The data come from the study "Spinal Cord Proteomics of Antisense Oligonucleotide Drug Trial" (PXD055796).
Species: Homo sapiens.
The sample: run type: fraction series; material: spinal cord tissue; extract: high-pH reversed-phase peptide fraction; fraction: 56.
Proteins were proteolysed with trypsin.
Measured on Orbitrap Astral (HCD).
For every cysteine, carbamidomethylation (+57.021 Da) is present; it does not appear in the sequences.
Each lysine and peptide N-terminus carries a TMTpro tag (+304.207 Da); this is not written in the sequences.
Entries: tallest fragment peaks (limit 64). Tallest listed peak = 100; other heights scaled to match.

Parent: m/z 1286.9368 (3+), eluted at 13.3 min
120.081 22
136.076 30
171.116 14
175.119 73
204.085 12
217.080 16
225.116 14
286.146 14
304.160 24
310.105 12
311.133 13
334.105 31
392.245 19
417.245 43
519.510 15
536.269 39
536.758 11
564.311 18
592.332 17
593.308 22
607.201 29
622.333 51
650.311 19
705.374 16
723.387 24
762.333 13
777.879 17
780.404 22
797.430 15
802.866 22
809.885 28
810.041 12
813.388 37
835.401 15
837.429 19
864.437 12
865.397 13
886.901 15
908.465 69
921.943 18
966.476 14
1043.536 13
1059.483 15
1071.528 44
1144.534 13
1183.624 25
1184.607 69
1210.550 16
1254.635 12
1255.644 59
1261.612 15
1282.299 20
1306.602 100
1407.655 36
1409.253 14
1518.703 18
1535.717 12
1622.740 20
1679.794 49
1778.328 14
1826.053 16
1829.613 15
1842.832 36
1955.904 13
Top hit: STETGQYLAM(ox)DTDGLLYGSQTPNEECLFLER, 99%
Modifications: oxidation on M10
Elemental formula: C159[13C]7H257N39[15N]2O60S2
Calculated mass: 3857.7936 Da
Explained intensity: 63%
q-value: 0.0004
Protein's organism: Homo sapiens
Stretches of unproven order: T2-E3, M10-L15, P22-E24, C26-L27
Fragment annotation: 175.119 (y1 +R), 304.160 (y2 +E), 417.245 (y3 +L), 564.311 (y4 +F), 837.429 (y6 +CL), 966.476 (y7 +E), 1306.602 (y10 +PNE), 1407.655 (y11 +T), 1535.717 (y12 +Q), 1622.740 (y13 +S), 1679.794 (y14 +G), 1842.832 (y15 +Y), 1955.904 (y16 +L), 392.245 (b1 +S), 622.333 (b3 +TE), 723.387 (b4 +T), 780.404 (b5 +G), 908.465 (b6 +Q), 1071.528 (b7 +Y), 1184.607 (b8 +L), 1255.644 (b9 +A), 286.146 (y2-H2O), 1518.703 (y12-NH3), 802.866 (y13-H2O(2+)), 705.374 (b4-H2O), 1043.536 (a7), 217.080 (int(DT)), 334.105 (int(AM(ox)D)), 120.081 (F immonium), 136.076 (Y immonium)